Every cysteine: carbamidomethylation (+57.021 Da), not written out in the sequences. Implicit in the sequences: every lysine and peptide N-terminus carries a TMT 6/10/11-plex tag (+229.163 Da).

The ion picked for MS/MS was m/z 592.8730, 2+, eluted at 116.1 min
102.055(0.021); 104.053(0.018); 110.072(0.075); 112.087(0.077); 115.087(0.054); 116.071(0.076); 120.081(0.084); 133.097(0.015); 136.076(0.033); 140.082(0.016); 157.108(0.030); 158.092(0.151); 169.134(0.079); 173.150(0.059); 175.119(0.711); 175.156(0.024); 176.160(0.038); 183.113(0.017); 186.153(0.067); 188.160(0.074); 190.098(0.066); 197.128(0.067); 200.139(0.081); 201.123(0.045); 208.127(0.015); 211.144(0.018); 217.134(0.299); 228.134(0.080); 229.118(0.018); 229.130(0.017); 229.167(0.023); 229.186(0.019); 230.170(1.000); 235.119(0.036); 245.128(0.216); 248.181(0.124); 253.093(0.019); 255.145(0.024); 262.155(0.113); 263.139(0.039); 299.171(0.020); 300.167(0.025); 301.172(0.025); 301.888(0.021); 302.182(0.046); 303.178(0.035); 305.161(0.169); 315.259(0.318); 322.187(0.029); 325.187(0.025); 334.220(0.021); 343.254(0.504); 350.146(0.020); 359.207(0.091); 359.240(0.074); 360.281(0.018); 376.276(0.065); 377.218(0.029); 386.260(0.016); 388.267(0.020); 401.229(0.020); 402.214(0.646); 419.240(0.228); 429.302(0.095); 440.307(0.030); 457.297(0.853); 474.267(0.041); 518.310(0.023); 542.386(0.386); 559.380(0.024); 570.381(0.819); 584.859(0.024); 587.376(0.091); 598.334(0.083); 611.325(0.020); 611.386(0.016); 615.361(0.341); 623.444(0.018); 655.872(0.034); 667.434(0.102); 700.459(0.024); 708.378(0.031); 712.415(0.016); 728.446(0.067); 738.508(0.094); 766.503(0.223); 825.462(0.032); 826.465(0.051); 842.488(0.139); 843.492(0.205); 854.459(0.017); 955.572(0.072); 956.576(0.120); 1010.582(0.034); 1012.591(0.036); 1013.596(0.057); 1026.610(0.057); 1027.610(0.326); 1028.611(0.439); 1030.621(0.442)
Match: LNIPVPFR 99%
Modified residues: only the fixed ones
Formula: C54[13C]4H94N13[15N]O12
Theoretical neutral mass: 1183.7280 Da
Matched intensity: 67%
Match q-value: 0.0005
Organism: Mus musculus
Precursor neutral mass: 1183.731 Da
Explained peaks: 175.12 = y1 | 322.19 = y2 | 419.24 = y3 | 518.31 = y4 | 615.36 = y5 | 728.45 = y6 | 842.49 = y7 | 343.25 = b1 | 457.30 = b2 | 570.38 = b3 | 667.43 = b4 | 766.50 = b5 | 157.11 = y1-H2O | 158.09 = y1-NH3 | 305.16 = y2-NH3 | 401.23 = y3-H2O | 402.21 = y3-NH3 | 598.33 = y5-NH3 | 825.46 = y7-NH3 | 315.26 = a1 | 429.30 = a2 | 542.39 = a3 | 738.51 = a5 | 169.13 = PV-CO internal | 197.13 = PV internal | 200.14 = NI-CO internal | 211.14 = IP internal | 217.13 = PF-CO internal | 228.13 = NI internal | 245.13 = PF internal | 325.19 = NIP internal | 112.09 = Imm-R-NH3 | 120.08 = Imm-F | 230.17 = whole tag

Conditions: Sample from Mus musculus. The sample: material: heart; mixed conditions: sexes and strains or genotypes in one TMT set; fraction: 3. Peptides were generated by digestion with trypsin. Data were collected with HCD fragmentation on Q Exactive HF.